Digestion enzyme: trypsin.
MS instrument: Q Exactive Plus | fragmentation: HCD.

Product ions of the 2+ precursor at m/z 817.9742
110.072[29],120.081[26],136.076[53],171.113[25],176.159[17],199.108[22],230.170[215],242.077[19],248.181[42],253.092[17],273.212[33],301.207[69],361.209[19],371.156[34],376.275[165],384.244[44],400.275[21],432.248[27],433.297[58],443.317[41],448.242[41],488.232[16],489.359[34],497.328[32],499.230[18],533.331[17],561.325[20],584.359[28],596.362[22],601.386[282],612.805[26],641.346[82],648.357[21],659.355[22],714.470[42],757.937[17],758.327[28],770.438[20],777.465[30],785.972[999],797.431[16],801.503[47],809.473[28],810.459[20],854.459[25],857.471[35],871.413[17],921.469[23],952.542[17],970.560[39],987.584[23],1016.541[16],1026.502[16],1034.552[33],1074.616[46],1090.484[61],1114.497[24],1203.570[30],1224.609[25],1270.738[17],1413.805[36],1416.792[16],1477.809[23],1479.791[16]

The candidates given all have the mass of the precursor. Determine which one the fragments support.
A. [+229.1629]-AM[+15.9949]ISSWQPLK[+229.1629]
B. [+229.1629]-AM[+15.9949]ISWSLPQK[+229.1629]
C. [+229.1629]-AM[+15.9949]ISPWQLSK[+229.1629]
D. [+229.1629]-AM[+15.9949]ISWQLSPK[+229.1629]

Answer: B ([+229.1629]-AM[+15.9949]ISWSLPQK[+229.1629]). b and y ion matches: 10 for A, 12 for B, 7 for C and 8 for D.

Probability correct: 99%
Matched peaks: 230.170 = tag ion, 273.212 = a1, 301.207 = b1, 376.275 = y1, 384.244 = b2-CH4SO, 448.242 = b2, 497.328 = b3-CH4SO, 533.331 = a3, 561.325 = b3, 584.359 = y3-NH3, 601.386 = y3, 648.357 = b4, 659.355 = y9-NH3++, 714.470 = y4, 770.438 = b5-CH4SO, 785.972 = prec-CH4SO++, 801.503 = y5, 857.471 = b6-CH4SO, 921.469 = b6, 970.560 = y6-NH3, 987.584 = y6, 1016.541 = b7-H2O, 1034.552 = b7, 1074.616 = y7, 1270.738 = y9-CH4SO